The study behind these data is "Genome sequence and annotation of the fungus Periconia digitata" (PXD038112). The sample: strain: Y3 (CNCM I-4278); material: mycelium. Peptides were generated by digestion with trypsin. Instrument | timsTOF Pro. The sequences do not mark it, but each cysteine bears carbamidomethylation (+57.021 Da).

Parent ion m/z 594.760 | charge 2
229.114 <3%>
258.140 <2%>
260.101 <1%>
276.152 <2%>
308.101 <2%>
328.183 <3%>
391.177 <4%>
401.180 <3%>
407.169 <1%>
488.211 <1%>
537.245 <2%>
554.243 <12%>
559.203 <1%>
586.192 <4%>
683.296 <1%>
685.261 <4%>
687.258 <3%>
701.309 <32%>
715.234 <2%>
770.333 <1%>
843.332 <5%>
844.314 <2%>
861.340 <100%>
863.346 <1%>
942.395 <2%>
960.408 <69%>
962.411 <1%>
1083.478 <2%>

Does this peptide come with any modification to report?
No, nothing to report.

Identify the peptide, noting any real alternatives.
DLVCFYDEK
P(correct): 99%

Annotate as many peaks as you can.
- b2, 229.11
- y2-H2O, 258.14
- int. VC, 260.10
- y2, 276.15
- int. CF, 308.10
- b3, 328.18
- y3, 391.18
- int. VCF, 407.17
- b4, 488.21
- y8++, 537.25
- y4, 554.24
- int. CFYD, 586.19
- y5-H2O, 683.30
- y5, 701.31
- y6-H2O, 843.33
- y6-NH3, 844.31
- y6, 861.34
- y7-H2O, 942.40
- y7, 960.41

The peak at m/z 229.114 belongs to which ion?
What appears at m/z 229.114 is b2, namely the first 2 residues (DL), charge 1+.

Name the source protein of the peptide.
DUF427 domain-containing protein (PDIGIT_LOCUS5285, A0A9W4UBE0), residues 306 to 314.